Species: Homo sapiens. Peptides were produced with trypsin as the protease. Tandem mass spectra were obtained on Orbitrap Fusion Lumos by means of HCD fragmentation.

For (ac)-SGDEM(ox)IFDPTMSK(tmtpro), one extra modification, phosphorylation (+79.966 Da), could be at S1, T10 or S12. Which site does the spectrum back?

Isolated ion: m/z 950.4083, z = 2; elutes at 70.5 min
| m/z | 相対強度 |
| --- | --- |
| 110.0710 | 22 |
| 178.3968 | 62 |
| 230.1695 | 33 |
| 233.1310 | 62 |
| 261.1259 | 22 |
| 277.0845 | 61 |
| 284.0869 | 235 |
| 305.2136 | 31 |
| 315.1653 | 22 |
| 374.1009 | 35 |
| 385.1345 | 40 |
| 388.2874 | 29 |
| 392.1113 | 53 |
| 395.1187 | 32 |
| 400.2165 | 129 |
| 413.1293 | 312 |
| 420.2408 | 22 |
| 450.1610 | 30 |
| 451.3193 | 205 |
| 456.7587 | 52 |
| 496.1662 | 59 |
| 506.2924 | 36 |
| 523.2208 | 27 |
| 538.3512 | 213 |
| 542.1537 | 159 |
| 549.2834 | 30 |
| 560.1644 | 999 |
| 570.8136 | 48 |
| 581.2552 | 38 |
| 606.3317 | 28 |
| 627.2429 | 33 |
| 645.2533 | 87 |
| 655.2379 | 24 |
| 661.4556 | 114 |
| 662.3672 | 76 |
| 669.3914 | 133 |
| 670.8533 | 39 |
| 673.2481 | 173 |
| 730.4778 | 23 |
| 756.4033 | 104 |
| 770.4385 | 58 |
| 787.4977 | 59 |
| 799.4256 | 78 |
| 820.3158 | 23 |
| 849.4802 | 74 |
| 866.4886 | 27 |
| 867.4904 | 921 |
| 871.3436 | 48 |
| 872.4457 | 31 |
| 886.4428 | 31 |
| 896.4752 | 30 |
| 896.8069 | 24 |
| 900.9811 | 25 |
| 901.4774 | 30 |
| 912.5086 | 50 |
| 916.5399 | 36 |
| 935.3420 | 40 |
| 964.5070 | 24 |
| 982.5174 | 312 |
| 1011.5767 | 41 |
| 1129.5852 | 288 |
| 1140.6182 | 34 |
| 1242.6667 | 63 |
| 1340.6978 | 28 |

The signal assigned to y5 at 867.4904, y6 at 982.5174 and y7 at 1129.5852 is compatible with S1 and not with T10. S1 fits y5 at 867.4904, y6 at 982.5174 and y7 at 1129.5852; the alternative, S12, fails to. The answer is S1, corresponding to (ac)-S(ph)GDEM(ox)IFDPTMSK(tmtpro).

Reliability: 0.99
Interpreted peaks:
b5-H3PO4	560.1644
y5	867.4904
y6	982.5174
b4-H3PO4	413.1293
y7	1129.5852
b3-H3PO4	284.0869
y2	538.3512
y1	451.3193
b6-H3PO4	673.2481
y3	669.3914
y5-H2O	849.4802
y8	1242.6667
internal M(ox)I-CO	233.1310
internal EM(ox)	277.0845
y4	770.4385
internal DEM(ox)	392.1113
b8-H3PO4	935.3420
internal DEM(ox)-H2O	374.1009
intact tag	305.2136
internal M(ox)IFD	523.2208
y6-H2O	964.5070
b7-H3PO4	820.3158
internal M(ox)I	261.1259